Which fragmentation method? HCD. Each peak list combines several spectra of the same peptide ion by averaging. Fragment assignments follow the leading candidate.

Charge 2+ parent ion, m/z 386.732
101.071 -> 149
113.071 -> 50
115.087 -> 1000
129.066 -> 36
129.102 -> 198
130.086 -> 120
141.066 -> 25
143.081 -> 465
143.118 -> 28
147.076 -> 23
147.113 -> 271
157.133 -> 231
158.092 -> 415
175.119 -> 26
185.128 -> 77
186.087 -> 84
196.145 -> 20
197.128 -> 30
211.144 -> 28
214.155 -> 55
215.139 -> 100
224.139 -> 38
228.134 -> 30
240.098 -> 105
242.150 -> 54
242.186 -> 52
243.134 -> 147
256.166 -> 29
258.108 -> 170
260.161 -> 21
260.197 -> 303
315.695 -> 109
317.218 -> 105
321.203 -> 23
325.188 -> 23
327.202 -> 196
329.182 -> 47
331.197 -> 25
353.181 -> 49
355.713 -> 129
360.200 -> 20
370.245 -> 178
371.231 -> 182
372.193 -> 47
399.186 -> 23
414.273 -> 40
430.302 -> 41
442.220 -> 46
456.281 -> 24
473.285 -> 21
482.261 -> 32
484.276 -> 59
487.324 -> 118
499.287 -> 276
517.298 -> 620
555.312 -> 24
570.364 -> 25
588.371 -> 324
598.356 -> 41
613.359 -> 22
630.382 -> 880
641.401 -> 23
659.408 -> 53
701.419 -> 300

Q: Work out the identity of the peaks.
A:
imm Q	101.071
a_2	115.087
y_1-18	129.102
y_1-17	130.086
b_2	143.081
y_1	147.113
int. AL-28	157.133
int. AL	185.128
int. QL-28	214.155
int. LE-28	215.139
int. EQ-18	240.098
int. QL	242.150
y_2-18	242.186
int. LE	243.134
b_3	256.166
int. EQ	258.108
y_2	260.197
y_5^2+	315.695
y_3-18	370.245
y_3-17	371.231
int. LEQL	484.276
y_4-18	499.287
y_4	517.298
y_5-17	613.359
y_5	630.382
y_6	701.419

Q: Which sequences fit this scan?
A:
#1 AALEQLK (confidence 85%)

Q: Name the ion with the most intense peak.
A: The ion a_2 accounts for m/z 115.087: the first 2 residues (AA), charge 1+, minus CO.

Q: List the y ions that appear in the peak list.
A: y1, y2, y4, y5 and y6.

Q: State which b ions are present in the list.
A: b2 and b3.